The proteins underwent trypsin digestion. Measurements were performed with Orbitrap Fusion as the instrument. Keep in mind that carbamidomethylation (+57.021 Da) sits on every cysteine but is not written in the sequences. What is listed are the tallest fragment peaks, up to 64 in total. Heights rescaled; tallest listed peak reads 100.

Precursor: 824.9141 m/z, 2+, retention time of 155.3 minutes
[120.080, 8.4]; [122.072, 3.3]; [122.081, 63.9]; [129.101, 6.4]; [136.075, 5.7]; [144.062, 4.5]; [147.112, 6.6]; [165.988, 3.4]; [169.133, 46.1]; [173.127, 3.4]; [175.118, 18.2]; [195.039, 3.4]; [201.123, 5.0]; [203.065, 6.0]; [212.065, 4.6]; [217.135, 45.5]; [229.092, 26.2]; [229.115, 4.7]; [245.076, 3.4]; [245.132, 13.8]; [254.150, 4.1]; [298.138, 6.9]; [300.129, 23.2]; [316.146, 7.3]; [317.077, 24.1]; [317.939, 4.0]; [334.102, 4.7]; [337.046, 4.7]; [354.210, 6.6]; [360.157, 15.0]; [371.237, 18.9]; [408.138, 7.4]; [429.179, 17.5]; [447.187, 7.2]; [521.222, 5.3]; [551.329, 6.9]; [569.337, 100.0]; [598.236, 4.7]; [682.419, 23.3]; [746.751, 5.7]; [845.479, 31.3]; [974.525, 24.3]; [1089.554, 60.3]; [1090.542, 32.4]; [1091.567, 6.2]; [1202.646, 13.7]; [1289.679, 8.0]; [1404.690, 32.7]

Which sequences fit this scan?
LMDSIDEYIPTPVR
ID confidence: secure, 99%

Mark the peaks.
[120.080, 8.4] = ?; [122.072, 3.3] = ?; [122.081, 63.9] = ?; [129.101, 6.4] = ?; [136.075, 5.7] = imm(Y); [144.062, 4.5] = ?; [147.112, 6.6] = ?; [165.988, 3.4] = ?; [169.133, 46.1] = ?; [173.127, 3.4] = int(SI-CO); [175.118, 18.2] = y1; [195.039, 3.4] = ?; [201.123, 5.0] = int(SI); [203.065, 6.0] = int(DS); [212.065, 4.6] = ?; [217.135, 45.5] = a2; [229.092, 26.2] = ?; [229.115, 4.7] = int(ID); [245.076, 3.4] = int(DE); [245.132, 13.8] = b2; [254.150, 4.1] = ?; [298.138, 6.9] = int(DSI-H2O); [300.129, 23.2] = ?; [316.146, 7.3] = int(DSI); [317.077, 24.1] = ?; [317.939, 4.0] = ?; [334.102, 4.7] = int(MDS); [337.046, 4.7] = ?; [354.210, 6.6] = y3-NH3; [360.157, 15.0] = b3; [371.237, 18.9] = y3; [408.138, 7.4] = int(DEY); [429.179, 17.5] = b4-H2O; [447.187, 7.2] = b4; [521.222, 5.3] = int(IDEY); [551.329, 6.9] = y5-H2O; [569.337, 100.0] = y5; [598.236, 4.7] = ?; [682.419, 23.3] = y6; [746.751, 5.7] = ?; [845.479, 31.3] = y7; [974.525, 24.3] = y8; [1089.554, 60.3] = y9; [1090.542, 32.4] = ?; [1091.567, 6.2] = ?; [1202.646, 13.7] = y10; [1289.679, 8.0] = y11; [1404.690, 32.7] = y12

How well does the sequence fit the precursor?
The calculated value is m/z 824.9162, and the resulting error is -2.5 ppm.

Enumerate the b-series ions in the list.
b2, b3 and b4.

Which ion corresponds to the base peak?
What appears at m/z 569.337 is y5, namely the last 5 residues (PTPVR), charge 1+.